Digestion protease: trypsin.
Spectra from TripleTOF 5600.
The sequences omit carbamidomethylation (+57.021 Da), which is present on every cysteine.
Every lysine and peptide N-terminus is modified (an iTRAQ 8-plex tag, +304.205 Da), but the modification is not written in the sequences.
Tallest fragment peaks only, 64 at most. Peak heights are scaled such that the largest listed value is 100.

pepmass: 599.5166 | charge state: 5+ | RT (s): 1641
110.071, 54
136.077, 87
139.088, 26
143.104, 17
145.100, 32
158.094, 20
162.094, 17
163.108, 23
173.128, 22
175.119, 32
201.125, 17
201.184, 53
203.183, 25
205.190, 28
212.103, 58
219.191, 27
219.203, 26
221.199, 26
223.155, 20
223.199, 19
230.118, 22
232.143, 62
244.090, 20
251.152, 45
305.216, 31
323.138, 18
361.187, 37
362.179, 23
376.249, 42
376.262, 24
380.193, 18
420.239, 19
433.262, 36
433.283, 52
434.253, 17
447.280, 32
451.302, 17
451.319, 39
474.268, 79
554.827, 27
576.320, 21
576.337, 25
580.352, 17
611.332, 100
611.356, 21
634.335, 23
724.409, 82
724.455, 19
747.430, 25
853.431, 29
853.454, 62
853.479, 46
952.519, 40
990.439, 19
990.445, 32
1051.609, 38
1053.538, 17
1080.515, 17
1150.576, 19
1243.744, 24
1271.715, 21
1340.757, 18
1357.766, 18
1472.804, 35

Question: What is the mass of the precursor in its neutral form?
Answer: 2992.547 Da [(m/z − 1.00728) × 5].

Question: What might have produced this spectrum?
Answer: QKGEGYSNPNEGATVEIHLEGR
ID confidence: very high, 99%

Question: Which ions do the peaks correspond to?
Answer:
611.33 → y(5)+
136.08 → imm(Y)
724.41 → y(6)+
474.27 → y(4)+
232.14 → y(2)+
853.45 → y(7)+
110.07 → imm(H)
433.28 → b(2)++
952.52 → y(8)+
361.19 → y(3)+
1472.80 → b(8)+
175.12 → y(1)+
305.22 → whole tag
554.83 → b(5)++
1271.72 → b(6)+
158.09 → y(1)-NH3+
380.19 → int. EIH
1340.76 → b(7)-H2O+

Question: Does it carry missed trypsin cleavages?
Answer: 1 missed, following K2.

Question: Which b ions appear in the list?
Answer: b2, b5, b6 and b8.